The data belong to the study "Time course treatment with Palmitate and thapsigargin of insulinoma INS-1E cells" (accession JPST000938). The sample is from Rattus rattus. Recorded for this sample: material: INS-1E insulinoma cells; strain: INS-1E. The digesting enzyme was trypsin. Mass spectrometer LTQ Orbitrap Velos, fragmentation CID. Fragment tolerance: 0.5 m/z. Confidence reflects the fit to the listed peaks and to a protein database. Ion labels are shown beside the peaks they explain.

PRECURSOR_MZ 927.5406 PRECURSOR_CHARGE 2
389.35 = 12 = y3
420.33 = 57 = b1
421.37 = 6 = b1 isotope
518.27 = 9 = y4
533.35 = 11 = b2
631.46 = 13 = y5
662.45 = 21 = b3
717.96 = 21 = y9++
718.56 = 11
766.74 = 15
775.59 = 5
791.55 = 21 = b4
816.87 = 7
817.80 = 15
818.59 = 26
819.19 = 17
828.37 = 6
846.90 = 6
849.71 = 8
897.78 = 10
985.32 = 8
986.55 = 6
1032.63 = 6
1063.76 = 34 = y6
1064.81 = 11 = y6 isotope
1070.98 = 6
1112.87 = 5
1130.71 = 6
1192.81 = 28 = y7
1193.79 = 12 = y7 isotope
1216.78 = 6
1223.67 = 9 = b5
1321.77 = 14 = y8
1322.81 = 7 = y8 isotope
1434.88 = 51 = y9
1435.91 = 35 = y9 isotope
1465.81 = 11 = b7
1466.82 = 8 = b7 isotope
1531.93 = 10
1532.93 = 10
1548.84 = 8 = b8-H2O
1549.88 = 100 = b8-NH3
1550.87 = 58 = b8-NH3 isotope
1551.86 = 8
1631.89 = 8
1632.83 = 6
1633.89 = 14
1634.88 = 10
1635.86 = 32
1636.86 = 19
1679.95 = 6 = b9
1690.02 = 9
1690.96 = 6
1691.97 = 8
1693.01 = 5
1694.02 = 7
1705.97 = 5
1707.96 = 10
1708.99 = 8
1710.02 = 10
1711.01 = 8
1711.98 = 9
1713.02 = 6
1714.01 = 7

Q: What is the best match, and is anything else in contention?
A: [iTRAQ8plex]-DLEEK[iTRAQ8plex]LETLR, 99%